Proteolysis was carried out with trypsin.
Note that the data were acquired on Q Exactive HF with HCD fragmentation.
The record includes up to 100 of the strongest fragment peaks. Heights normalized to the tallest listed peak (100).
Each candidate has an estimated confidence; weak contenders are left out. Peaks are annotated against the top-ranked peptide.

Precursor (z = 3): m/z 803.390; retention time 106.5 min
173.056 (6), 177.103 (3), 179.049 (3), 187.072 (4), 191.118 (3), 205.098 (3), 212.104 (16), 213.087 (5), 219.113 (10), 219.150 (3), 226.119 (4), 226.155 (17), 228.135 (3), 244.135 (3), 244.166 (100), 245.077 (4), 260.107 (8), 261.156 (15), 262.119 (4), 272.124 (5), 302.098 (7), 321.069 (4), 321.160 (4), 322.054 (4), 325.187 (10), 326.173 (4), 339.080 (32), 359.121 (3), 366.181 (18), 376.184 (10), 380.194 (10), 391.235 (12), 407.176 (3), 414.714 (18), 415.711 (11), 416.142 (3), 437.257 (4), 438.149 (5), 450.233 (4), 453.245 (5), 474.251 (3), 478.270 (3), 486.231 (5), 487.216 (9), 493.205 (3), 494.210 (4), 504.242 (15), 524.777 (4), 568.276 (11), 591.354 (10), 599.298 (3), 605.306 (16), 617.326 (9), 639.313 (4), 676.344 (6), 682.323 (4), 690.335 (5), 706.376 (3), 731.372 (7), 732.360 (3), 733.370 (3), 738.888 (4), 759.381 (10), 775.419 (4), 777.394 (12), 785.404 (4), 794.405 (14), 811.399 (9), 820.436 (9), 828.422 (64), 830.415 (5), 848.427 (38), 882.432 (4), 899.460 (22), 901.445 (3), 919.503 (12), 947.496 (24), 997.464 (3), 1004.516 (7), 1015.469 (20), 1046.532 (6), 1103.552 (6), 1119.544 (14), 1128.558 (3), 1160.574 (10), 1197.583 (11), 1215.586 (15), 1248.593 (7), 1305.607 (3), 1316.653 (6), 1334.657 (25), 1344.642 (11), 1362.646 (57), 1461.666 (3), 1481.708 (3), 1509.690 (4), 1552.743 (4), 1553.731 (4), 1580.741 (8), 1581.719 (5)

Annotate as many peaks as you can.
ion	m/z
y2+	261.156
y3+	376.184
y4+	504.242
y5+	617.326
y6+	731.372
y7+	828.422
y7++	414.714
y8+	899.460
y8++	450.233
y9+	1046.532
y10+	1103.552
y11+	1160.574
y14+	1461.666
b5+	605.306
b6+	676.344
b7+	777.394
b8+	848.427
b9+	947.496
b9++	474.251
b10+	1004.516
b11+	1119.544
b12+	1248.593
b13+	1305.607
b15+	1509.690
b16+	1580.741
y4-H2O+	486.231
y4-NH3+	487.216
y7-NH3+	811.399
y8-NH3+	882.432
b7-H2O+	759.381
b7-H2O++	380.194
b8-H2O+	830.415
b8-H2O++	415.711
a8+	820.436
a9+	919.503
a15+	1481.708
a16+	1552.743
int. GD	173.056
int. GF-CO	177.103
int. DA	187.072
int. FA-CO	191.118
int. GF	205.098
int. PN	212.104
int. FA	219.113
int. NI	228.135
int. DE	245.077
int. GGF	262.119
int. VGD	272.124
int. GDE	302.098
int. PNI	325.187
int. GDEG	359.121
int. PNIQ	453.245
int. PNIQD	568.276

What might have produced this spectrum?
{"RYGLDATAVGDEGGFAPNIQDNK": "99%"}

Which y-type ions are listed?
y2, y3, y4, y5, y6, y7, y8, y9, y10, y11 and y14.

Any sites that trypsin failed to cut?
Missed sites: 1, after R1.

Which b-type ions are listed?
b5, b6, b7, b8, b9, b10, b11, b12, b13, b15 and b16.

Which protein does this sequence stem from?
Enolase (enol-1, Q27527, Caenorhabditis elegans), residues 199 to 221.